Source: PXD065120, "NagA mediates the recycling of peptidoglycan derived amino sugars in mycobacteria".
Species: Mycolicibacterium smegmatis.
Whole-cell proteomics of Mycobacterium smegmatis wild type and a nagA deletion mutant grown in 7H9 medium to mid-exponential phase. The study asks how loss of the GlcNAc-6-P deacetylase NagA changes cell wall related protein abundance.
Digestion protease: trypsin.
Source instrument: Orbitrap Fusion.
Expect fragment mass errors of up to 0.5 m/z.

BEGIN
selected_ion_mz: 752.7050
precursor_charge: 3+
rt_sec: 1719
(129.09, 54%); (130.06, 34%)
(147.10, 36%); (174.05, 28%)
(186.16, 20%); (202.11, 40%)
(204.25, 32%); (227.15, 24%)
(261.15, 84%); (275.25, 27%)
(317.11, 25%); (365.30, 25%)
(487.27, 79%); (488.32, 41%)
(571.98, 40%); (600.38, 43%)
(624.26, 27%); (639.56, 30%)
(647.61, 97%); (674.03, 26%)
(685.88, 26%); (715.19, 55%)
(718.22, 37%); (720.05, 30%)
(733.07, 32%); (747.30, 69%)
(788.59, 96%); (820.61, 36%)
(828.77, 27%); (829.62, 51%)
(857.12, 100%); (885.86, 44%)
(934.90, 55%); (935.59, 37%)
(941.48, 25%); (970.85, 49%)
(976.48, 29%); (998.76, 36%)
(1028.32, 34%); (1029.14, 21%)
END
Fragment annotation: 147.10 (y1 +K); 204.25 (y2 +G); 261.15 (y3 +G); 487.27 (y5 +PE); 600.38 (y6 +I); 941.48 (y9 +PED); 720.05 (y13^2+); 788.59 (y14^2+ +H); 857.12 (y15^2+ +H); 934.90 (y17^2+ +GV); 970.85 (y18^2+ +A); 647.61 (y18^3+); 1028.32 (y19^2+ +D); 685.88 (y19^3+); 202.11 (b2 +NS); 317.11 (b3 +D); 828.77 (b15^2+); 885.86 (b16^2+ +I); 998.76 (b18^2+ +PE); 129.09 (y1-18); 186.16 (y2-18); 174.05 (a2)
Sequences that fit:
- NSDAGVHHEVLRPEDIPEGGK (99%)
PTMs: none
Elemental formula: C95H150N30O34
Explained intensity: 62%
Measured neutral mass: 2255.093 Da
Order not shown by the fragments: N1-S2, G5-V6, E9-R12, P13-D15, P17-E18